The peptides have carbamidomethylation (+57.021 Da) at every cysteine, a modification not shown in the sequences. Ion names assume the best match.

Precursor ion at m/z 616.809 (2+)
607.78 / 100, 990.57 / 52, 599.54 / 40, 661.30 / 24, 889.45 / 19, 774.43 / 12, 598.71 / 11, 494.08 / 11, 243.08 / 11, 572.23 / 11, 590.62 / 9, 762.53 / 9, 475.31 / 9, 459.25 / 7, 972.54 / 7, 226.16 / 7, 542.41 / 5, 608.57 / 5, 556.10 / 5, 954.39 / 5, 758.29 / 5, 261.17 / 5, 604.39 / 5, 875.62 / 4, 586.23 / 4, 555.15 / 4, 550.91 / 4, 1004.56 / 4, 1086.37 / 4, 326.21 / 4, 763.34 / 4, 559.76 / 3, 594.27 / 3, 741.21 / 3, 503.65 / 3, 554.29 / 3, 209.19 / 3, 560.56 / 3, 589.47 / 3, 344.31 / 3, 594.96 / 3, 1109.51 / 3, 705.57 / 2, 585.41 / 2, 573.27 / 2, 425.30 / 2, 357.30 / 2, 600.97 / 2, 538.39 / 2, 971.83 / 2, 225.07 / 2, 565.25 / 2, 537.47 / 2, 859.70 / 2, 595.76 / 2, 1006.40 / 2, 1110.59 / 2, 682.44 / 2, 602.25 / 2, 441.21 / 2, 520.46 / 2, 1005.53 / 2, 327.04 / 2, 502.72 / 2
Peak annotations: 225.07 b2-H2O, 226.16 b2-NH3, 243.08 b2, 261.17 y2, 326.21 b3-H2O, 357.30 y3-NH3, 441.21 b4-H2O, 459.25 b4, 475.31 y4, 554.29 b5-H2O, 555.15 b5-NH3, 559.76 y10^2, 572.23 b5, 573.27 b5 iso1, 586.23 y5-H2O, 604.39 y5, 607.78 precursor-H2O^2, 661.30 y6, 741.21 b7-NH3, 758.29 b7, 774.43 y7, 889.45 y8, 954.39 b9-H2O, 990.57 y9
Suggested sequence: NQTDIGETINK [secure]
Formula: C50H85N15O21 | Theoretical neutral mass: 1231.6044 Da | Backbone bonds with an ion: 8 of 10 | Taxon: Acetobacterium wieringae

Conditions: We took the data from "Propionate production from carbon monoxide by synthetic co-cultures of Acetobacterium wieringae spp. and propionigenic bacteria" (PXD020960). The study's record names Acetobacterium wieringae and Anaerotignum neopropionicum DSM 3847. The sample: strain: Acetobacterium wieringae strain JM + Anaerotignum neopropionicum DSM 3847; material: cell pellet; treatment: carbon monoxide with 20 mM acetate; medium: basal medium with 1 mM formate, 0.1 g/L yeast extract, 20 mM acetate, CO/N2/CO2 (50:30:20) headspace; time: day 4; extract: SDS lysate, in-gel trypsin digest; fraction: gel slice 1. Proteins were proteolysed with trypsin. Instrument used: LTQ Orbitrap. Fragmentation used: CID. Low-resolution MS/MS; allow 0.5 m/z on fragment masses.